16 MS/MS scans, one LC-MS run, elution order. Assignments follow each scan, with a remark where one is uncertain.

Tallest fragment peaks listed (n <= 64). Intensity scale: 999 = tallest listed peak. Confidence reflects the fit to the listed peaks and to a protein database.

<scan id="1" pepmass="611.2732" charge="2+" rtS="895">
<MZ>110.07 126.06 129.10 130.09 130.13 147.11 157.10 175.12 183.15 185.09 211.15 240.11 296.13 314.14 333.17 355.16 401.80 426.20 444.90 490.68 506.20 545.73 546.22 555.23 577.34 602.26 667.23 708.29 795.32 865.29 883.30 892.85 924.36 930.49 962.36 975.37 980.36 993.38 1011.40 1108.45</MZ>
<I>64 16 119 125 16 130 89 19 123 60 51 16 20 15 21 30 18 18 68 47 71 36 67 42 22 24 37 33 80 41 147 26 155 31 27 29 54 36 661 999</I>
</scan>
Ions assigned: immonium H 110.07; y1-H2O 129.10; y1-NH3 130.09; y1 147.11; internal-PS-CO 157.10; a2 183.15; internal-PS 185.09; b2 211.15; internal-PSE-H2O 296.13; internal-PSE 314.14; y3 355.16; y9++ 506.20; y10-H2O++ 545.73; y10-NH3++ 546.22; p-H2O++ 602.26; y6 708.29; y7 795.32; y8 924.36; y9-H2O 993.38; y9 1011.40; y10 1108.45
Candidate peptides:
- LPSESSHEGEK plus a sodium ion in place of a proton (+21.982 Da), site not determined (90%)
Observed mass: 1220.532 Da

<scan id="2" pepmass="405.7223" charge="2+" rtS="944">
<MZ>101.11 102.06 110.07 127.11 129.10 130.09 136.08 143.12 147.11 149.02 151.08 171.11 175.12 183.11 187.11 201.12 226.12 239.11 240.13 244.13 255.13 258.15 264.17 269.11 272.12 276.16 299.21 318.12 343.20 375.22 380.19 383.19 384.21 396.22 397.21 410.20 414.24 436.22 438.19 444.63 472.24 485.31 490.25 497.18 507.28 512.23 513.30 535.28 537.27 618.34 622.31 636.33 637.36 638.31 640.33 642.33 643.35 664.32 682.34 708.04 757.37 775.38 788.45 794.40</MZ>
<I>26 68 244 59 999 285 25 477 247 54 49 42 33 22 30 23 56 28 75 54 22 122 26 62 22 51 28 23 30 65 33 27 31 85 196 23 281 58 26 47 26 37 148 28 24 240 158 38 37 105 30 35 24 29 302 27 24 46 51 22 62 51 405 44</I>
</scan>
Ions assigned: immonium K 101.11; immonium E 102.06; y1-H2O 129.10; y1-NH3 130.09; a2 143.12; y1 147.11; b2 171.11; y2-H2O 258.15; y2 276.16; b3 299.21; y3 375.22; p-NH3++ 397.21; b4 436.22; y4 512.23; a6 636.33; y5 640.33; b6 664.32
Candidate peptides:
- GLKDVEK with a sodium ion in place of a proton (+21.982 Da); the site is not settled (90%)
Observed mass: 809.430 Da

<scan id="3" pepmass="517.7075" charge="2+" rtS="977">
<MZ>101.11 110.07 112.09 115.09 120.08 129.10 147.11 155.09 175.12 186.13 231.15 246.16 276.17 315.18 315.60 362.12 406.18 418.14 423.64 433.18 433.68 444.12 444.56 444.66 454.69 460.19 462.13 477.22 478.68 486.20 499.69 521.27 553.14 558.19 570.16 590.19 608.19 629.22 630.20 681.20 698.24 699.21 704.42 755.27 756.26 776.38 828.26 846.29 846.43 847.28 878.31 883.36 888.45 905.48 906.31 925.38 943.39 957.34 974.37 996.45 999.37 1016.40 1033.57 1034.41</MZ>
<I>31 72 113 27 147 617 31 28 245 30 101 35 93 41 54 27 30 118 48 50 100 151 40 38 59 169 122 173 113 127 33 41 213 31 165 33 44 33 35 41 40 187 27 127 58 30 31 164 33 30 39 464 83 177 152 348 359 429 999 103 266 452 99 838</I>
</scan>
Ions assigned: a1 101.11; immonium R-NH3 112.09; immonium F 120.08; y1 175.12; y2 246.16; b2 276.17; y5++ 315.60; y3 406.18; y7-H2O++ 444.66; y4 477.22; b4 558.19; b5 629.22; y5 630.20; y7 906.31
Candidate peptides:
- KFEDAC(cam)AR with a calcium ion in place of two protons (+37.947 Da); the site is not settled (40%)
Observed mass: 1033.400 Da

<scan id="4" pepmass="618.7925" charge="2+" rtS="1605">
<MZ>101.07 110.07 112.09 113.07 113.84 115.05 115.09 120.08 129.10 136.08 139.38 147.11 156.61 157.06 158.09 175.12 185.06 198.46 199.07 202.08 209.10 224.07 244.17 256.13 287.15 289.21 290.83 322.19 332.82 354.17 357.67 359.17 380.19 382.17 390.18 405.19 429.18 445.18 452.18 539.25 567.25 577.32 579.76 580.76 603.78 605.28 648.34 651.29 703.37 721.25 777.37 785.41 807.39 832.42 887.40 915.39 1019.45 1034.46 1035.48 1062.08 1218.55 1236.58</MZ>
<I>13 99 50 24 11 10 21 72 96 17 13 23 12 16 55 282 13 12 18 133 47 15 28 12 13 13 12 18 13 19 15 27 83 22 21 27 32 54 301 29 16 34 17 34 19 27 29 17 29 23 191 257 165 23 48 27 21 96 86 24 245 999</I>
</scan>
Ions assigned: immonium H 110.07; immonium R-NH3 112.09; immonium F 120.08; y1-NH3 158.09; y1 175.12; b2-NH3 185.06; b2 202.08; internal-APS 256.13; y2 322.19; b4 452.18; y5 577.32; y6 648.34; y7 785.41; a9 887.40; b9 915.39; p 1236.58
Candidate peptides:
- SNIDHAPSAFR with a sodium ion in place of a proton (+21.982 Da) (unlocalised) (90%)
Observed mass: 1235.570 Da

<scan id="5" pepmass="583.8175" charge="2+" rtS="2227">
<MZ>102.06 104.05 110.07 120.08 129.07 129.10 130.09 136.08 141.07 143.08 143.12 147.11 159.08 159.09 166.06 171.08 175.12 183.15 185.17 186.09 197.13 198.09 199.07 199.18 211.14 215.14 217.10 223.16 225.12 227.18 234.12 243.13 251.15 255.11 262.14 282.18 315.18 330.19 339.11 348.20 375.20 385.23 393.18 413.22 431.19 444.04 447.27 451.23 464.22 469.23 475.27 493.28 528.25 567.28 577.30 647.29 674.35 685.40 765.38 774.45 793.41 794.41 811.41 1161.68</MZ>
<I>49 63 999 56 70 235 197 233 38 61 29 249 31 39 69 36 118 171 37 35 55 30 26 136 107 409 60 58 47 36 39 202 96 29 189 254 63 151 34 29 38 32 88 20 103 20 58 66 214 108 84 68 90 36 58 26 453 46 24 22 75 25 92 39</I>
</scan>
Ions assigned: a1 102.06; immonium M 104.05; immonium H 110.07; y1-H2O 129.10; y1-NH3 130.09; y1 147.11; internal-PI-CO 183.15; internal-LI-CO 199.18; internal-PI 211.14; a2 215.14; internal-IH-CO 223.16; b2-H2O 225.12; internal-LI 227.18; b2 243.13; internal-IH 251.15; y2 262.14; internal-PIA 282.18; internal-IHP 348.20; y3 393.18; internal-PIAM 413.22; y4 464.22; b4-H2O 475.27; b4 493.28; internal-PIAMD 528.25; y5 577.30; y6 674.35; b6-H2O 685.40; b7 774.45; y7 811.41
Candidate peptides:
- ELIHPIAMDK (99%)
Modified residues: none; Molecular formula: C52H87N13O15S; Error: +3.4 ppm; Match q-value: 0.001; Observed mass: 1165.620 Da

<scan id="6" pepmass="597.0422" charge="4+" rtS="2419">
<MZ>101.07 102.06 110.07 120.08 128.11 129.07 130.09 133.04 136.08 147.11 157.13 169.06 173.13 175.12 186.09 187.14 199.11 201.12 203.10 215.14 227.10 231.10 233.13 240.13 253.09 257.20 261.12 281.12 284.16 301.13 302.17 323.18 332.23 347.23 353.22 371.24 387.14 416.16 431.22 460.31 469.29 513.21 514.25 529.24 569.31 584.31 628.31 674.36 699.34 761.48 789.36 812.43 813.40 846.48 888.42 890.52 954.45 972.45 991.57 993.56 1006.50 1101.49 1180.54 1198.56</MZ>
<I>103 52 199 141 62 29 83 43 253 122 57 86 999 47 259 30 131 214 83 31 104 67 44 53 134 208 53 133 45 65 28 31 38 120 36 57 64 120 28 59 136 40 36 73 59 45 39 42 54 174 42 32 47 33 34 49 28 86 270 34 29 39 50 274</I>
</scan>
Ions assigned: immonium E 102.06; immonium H 110.07; y1-NH3 130.09; immonium C(cam) 133.04; immonium Y 136.08; y1 147.11; b2-NH3 169.06; b2 186.09; y2-H2O 257.20; internal-HGK 323.18; y3 332.23; internal-PEC(cam) 387.14; internal-YHD 416.16; y4 469.29; internal-YHDP 513.21; internal-LYHD 529.24; y5 584.31; y6 699.34; y7 812.43; b7 813.40; y8-H2O 954.45; y8 972.45; y9 1101.49; y10-H2O 1180.54; y10 1198.56
Candidate peptides:
- ANVLYHDPYIPEC(cam)IDDHGKK picked at isotope +1 (99%)
Modified residues: carbamidomethylation on C13; Molecular formula: C106H158N28O33S; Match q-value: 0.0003; Observed mass: 2384.140 Da (M+1 peak)

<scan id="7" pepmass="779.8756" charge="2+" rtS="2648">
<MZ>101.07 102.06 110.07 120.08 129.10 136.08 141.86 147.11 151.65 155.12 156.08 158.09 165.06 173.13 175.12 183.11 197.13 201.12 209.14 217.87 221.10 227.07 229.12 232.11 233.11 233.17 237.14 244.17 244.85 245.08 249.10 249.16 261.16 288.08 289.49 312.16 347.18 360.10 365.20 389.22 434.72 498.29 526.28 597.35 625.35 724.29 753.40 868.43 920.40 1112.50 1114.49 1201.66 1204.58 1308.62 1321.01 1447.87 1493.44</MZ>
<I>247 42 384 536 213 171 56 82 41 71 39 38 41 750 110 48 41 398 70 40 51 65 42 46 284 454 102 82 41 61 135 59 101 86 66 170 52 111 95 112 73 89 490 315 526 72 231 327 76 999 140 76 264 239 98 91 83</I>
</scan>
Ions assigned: immonium Q 101.07; immonium E 102.06; immonium H 110.07; immonium F 120.08; internal-TV-CO 173.13; internal-TV-H2O 183.11; internal-TV 201.12; internal-HV-CO 209.14; internal-DE-H2O 227.07; internal-DL 229.12; y2 233.11; a2 233.17; internal-HV 237.14; internal-DE 245.08; b2 261.16; internal-DED 360.10; internal-QHV 365.20; b3 389.22; b7++ 434.72; a4 498.29; b4 526.28; a5 597.35; b5 625.35; b6 753.40; b7 868.43; b9 1112.50; b11-H2O 1308.62
Candidate peptides:
- FIQHVQDEDLTVD (99%)
Modified residues: none; Molecular formula: C68H103N17O25; Error: +3.6 ppm; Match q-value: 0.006; Observed mass: 1557.737 Da

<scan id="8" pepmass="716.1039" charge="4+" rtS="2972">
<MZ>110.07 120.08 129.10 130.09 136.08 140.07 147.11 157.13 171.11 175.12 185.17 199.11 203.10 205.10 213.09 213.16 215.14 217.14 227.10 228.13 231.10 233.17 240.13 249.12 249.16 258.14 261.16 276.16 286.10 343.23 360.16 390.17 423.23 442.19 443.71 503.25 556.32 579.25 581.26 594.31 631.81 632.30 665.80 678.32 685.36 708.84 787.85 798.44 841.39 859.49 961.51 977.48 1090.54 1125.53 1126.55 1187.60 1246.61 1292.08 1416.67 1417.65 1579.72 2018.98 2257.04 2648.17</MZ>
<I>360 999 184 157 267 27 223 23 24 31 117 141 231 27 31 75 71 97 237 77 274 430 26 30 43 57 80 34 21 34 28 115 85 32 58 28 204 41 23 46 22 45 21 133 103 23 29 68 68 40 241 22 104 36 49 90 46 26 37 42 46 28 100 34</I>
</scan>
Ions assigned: immonium H 110.07; immonium F 120.08; y1-H2O 129.10; y1-NH3 130.09; immonium Y 136.08; y1 147.11; internal-PE-CO 199.11; internal-TT 203.10; internal-TE-H2O 213.09; internal-TI 215.14; internal-PE 227.10; internal-TE 231.10; a2 233.17; internal-FT 249.12; y2-H2O 258.14; b2 261.16; y2 276.16; y3 423.23; internal-PENT 442.19; internal-PENTH 579.25; y11++ 631.81; internal-PENTHV 678.32; y13++ 708.84; y10 1125.53; y23-NH3++ 1292.08; y13 1416.67; y14 1579.72; y20 2257.04
Candidate peptides:
- LFTELPENTHVYPGHGSNTTIEFEK picked at isotope +1 (90%)
Modified residues: none; Molecular formula: C129H190N32O42; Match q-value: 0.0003; Observed mass: 2860.386 Da (M+1 peak)

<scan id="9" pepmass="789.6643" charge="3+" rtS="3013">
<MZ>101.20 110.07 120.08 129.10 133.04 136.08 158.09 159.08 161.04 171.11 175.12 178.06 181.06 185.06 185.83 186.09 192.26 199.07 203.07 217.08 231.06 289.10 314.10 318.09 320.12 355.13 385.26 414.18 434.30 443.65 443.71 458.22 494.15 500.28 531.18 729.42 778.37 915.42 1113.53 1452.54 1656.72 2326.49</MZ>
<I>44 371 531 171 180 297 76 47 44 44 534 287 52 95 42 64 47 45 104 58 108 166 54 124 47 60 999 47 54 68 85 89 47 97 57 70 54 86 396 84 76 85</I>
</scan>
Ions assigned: immonium H 110.07; immonium F 120.08; immonium Y 136.08; y1-NH3 158.09; y1 175.12; b2-H2O 185.06; internal-AN 186.09; internal-DT-H2O 199.07; b2 203.07; internal-DT 217.08; internal-N(deam)D 231.06; b3 318.09; internal-GFD 320.12; y3 385.26; y7++ 458.22; y4 500.28; internal-HYDD 531.18; y6 778.37; y7 915.42; y9 1113.53; b14 1452.54
Candidate peptides:
- SN(deam)DTESGFDANDPTHYDDPLR (90%)
Modified residues: deamidation on N2; Molecular formula: C98H139N27O42; Error: +5.9 ppm; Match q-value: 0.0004; Observed mass: 2365.971 Da

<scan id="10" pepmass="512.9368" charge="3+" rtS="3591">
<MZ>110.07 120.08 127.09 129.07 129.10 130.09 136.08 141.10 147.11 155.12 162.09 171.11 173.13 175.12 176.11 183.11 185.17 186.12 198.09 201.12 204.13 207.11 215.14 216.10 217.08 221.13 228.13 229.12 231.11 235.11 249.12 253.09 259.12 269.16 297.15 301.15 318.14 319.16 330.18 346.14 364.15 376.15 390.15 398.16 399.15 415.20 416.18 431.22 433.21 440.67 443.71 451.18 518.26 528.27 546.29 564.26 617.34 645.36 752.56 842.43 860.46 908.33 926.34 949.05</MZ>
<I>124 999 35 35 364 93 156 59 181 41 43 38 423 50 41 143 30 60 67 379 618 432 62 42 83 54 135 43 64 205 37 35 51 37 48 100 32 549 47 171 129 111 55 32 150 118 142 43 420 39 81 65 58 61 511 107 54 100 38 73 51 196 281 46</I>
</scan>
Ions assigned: immonium F 120.08; y1-H2O 129.10; y1-NH3 130.09; y1 147.11; a2 173.13; b2-H2O 183.11; y2-H2O 186.12; internal-NT-H2O 198.09; b2 201.12; y2 204.13; internal-SF-CO 207.11; internal-NT 216.10; internal-TD 217.08; internal-FT-CO 221.13; internal-IN 228.13; internal-DI 229.12; internal-FT-H2O 231.11; internal-SF 235.11; internal-FT 249.12; y3-H2O 301.15; y3 319.16; b3-H2O 330.18; internal-FTD-H2O 346.14; internal-FTD 364.15; y4-H2O 415.20; y4-NH3 416.18; b4-H2O 431.22; y4 433.21; internal-SFTD 451.18; y5 546.29; b5 564.26; y6 645.36; y8-H2O 842.43
Candidate peptides:
- ISFTDINTVINN(deam)GK (99%)
Modified residues: deamidation on N12; Molecular formula: C67H109N17O24; Error: +3.5 ppm; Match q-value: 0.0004; Observed mass: 1535.789 Da

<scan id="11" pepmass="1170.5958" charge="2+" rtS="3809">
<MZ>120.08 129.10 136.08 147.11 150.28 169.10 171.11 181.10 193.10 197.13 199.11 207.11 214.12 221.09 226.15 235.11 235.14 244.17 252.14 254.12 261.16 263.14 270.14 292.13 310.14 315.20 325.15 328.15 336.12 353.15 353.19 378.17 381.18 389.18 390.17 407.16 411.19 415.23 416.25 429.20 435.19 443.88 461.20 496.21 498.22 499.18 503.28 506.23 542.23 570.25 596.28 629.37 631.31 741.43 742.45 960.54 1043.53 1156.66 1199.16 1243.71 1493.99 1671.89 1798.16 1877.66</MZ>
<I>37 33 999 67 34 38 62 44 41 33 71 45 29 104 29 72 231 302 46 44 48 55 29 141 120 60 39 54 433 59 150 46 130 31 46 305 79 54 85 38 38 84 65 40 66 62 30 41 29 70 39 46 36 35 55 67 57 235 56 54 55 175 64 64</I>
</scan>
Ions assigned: immonium F 120.08; y1-H2O 129.10; immonium Y 136.08; y1 147.11; internal-AP 169.10; internal-PT-CO 171.11; internal-PT-H2O 181.10; internal-GY-CO 193.10; internal-PV 197.13; internal-PT 199.11; internal-YA-CO 207.11; internal-NV 214.12; internal-GY 221.09; y2-H2O 226.15; internal-YA 235.11; a2 235.14; y2 244.17; internal-APT-H2O 252.14; b2 263.14; internal-APT 270.14; internal-GYA 292.13; internal-PTE-H2O 310.14; y3 315.20; internal-PTE 328.15; internal-N(deam)GY 336.12; b3 378.17; internal-GYAP 389.18; internal-N(deam)GYA 407.16; internal-PVFA 415.23; y4 416.25; internal-PTET 429.20; b4 435.19; y6 629.37; y7 742.45; y9 960.54; y11 1156.66; y12 1243.71; y16 1671.89
Candidate peptides:
- YVN(deam)GYAPTETSPVFALNVTAPK (90%)
Modified residues: deamidation on N3; Molecular formula: C108H162N24O34; Error: +3.6 ppm; Observed mass: 2339.177 Da

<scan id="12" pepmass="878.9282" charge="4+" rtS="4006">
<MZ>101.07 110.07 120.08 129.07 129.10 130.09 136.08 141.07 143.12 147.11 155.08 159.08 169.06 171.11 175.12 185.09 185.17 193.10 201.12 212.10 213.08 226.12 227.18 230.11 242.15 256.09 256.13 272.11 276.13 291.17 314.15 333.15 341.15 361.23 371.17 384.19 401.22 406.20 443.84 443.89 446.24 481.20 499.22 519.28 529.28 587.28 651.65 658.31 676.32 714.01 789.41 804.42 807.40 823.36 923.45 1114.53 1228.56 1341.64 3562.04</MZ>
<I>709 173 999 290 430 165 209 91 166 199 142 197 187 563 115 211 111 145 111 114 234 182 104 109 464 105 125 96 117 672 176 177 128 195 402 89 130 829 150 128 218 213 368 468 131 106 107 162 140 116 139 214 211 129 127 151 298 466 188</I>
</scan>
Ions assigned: immonium Q 101.07; immonium H 110.07; immonium F 120.08; internal-GA 129.07; y1-H2O 129.10; y1-NH3 130.09; internal-GT-H2O 141.07; a2 143.12; y1 147.11; internal-PG 155.08; internal-GT 159.08; b2 171.11; internal-QT-H2O 212.10; internal-PGA 226.12; internal-QT 230.11; b3 242.15; internal-GAF 276.13; y3 291.17; internal-QGQ 314.15; internal-GAFG 333.15; y4 406.20; b5 446.24; internal-PGAGTD 499.22; y5 519.28; y19+++ 676.32; b8 789.41; y7 804.42; y11 1228.56; y12 1341.64
Candidate peptides:
- IGAFGLTEPGAGTDAQGQQTTAVLDGDHWVLN(deam)GSK (90%)
Modified residues: deamidation on N32; Molecular formula: C152H234N42O54; Error: -0.5 ppm; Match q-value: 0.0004; Observed mass: 3511.684 Da

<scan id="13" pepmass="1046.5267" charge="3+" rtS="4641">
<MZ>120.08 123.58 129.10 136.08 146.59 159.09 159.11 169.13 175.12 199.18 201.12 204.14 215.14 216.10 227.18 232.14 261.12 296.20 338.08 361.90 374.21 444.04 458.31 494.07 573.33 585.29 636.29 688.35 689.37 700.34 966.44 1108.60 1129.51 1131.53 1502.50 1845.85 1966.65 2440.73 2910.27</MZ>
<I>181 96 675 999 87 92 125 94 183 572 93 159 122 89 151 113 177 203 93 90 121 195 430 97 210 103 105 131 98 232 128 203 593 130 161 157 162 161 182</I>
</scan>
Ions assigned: immonium Y 136.08; y1 175.12; y2 232.14; y4 458.31; y5 573.33; y6 688.35; y8 966.44; y9 1129.51
Candidate peptides:
- KINTVTGTLSDLTGYSNLQYYDDDLLGR picked at isotope +2 (85%)
Modified residues: none; Molecular formula: C137H215N35O49; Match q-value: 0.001; Observed mass: 3136.558 Da (M+2 peak)

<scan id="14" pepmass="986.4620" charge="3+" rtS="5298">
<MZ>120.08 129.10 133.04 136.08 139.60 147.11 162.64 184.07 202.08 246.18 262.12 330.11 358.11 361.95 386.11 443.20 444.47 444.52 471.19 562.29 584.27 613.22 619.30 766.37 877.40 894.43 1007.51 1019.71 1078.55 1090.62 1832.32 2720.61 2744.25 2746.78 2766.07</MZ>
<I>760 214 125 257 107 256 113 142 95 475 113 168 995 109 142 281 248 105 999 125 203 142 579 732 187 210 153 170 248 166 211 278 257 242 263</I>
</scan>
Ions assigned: immonium F 120.08; y1-H2O 129.10; immonium C(cam) 133.04; y1 147.11; internal-SN-H2O 184.07; internal-SN 202.08; y2 246.18; internal-FN 262.12; a3 330.11; b3 358.11; a4 443.20; b4 471.19; y6 562.29; b5 584.27; y7 619.30; y8 766.37; y9-NH3 877.40; y9 894.43; y10 1007.51; y11 1078.55
Candidate peptides:
- C(pyrocam)DVLIQNC(cam)VFNNASNFAIQFGGSGDVK (40%)
Observed mass: 2956.364 Da

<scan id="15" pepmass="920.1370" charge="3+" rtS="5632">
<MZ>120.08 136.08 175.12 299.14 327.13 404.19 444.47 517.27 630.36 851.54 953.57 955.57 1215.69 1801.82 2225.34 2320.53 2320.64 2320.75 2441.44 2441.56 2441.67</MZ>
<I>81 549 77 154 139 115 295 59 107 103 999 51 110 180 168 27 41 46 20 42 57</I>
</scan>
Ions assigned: immonium F 120.08; immonium Y 136.08; y1 175.12; a2 299.14; b2 327.13; y4 404.19; y5 517.27; y6 630.36; y9 953.57; y11 1215.69
Candidate peptides:
- YYIVN(deam)GVEC(cam)PALYFDPLIIIGGDR (80%)
- YYIVNGVEC(cam)PALYFDPLIIIGGDR picked at isotope +1 (10%)
A deamidated peptide is hard to tell from a heavier isotope of the unmodified one.
Observed mass: 2757.389 Da

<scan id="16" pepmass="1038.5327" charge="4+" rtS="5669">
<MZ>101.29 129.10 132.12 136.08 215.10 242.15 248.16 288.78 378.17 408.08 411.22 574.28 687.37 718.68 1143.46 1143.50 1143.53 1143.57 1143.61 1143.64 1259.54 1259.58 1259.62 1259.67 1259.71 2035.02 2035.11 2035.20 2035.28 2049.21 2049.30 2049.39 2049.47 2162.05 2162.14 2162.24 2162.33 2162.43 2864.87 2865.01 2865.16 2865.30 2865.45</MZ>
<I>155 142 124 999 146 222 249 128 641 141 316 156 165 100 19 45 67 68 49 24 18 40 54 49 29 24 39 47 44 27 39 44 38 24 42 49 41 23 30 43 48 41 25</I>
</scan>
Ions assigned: y1-H2O 129.10; immonium Y 136.08; b2 215.10; internal-IQ 242.15; y2 248.16; b3 378.17; y3 411.22; y4 574.28; y5 687.37; y9 1143.57
Candidate peptides:
- VDYITGEDKVTTM(ox)PTIQLEDTALIDLINDVQLYYTK picked at isotope +3 (60%)
Observed mass: 4150.102 Da (M+3 peak)

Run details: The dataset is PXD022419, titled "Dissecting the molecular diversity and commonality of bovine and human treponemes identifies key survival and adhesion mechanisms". Recorded for this sample: material: cell pellet. The proteins had been digested by trypsin. Measurements were performed with Q Exactive as the instrument.